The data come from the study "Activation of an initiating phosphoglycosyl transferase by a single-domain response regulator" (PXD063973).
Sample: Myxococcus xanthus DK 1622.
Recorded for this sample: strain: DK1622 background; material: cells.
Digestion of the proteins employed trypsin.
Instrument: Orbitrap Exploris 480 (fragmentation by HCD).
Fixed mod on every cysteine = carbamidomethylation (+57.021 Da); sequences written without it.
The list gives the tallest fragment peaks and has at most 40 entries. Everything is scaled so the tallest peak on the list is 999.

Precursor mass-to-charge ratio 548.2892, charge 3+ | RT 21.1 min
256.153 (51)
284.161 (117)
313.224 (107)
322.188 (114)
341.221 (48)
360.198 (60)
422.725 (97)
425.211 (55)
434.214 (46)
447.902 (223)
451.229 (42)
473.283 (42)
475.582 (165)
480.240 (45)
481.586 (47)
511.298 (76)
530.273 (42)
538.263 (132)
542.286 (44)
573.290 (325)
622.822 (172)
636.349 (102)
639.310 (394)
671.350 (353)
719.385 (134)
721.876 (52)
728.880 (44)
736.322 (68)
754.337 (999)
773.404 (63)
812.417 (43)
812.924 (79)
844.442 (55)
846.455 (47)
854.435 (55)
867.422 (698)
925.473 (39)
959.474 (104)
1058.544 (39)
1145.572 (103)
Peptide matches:
1. LSTPVSVDAHYQGLR (99%)
Chemical formula: C72H115N21O23
Calculated mass: 1641.8475 Da
Mass error: -1.0 ppm
Explained intensity: 36%
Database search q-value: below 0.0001
Organism: Myxococcus xanthus
Precursor neutral mass: 1641.846 Da
Fragment ions:
256.153 (51) (none)
284.161 (117) (b3-H2O)
313.224 (107) (none)
322.188 (114) (none)
341.221 (48) (none)
360.198 (60) (none)
422.725 (97) (y7^2)
425.211 (55) (none)
434.214 (46) (none)
447.902 (223) (y12^3)
451.229 (42) (none)
473.283 (42) (y4)
475.582 (165) (none)
480.240 (45) (y8^2)
481.586 (47) (y13^3)
511.298 (76) (none)
530.273 (42) (none)
538.263 (132) (none)
542.286 (44) (parent-H2O^3)
573.290 (325) (y10^2)
622.822 (172) (y11^2)
636.349 (102) (y5)
639.310 (394) (none)
671.350 (353) (y12^2)
719.385 (134) (none)
721.876 (52) (y13^2)
728.880 (44) (none)
736.322 (68) (none)
754.337 (999) (none)
773.404 (63) (y6)
812.417 (43) (none)
812.924 (79) (none)
844.442 (55) (y7)
846.455 (47) (none)
854.435 (55) (none)
867.422 (698) (none)
925.473 (39) (none)
959.474 (104) (y8)
1058.544 (39) (y9)
1145.572 (103) (y10)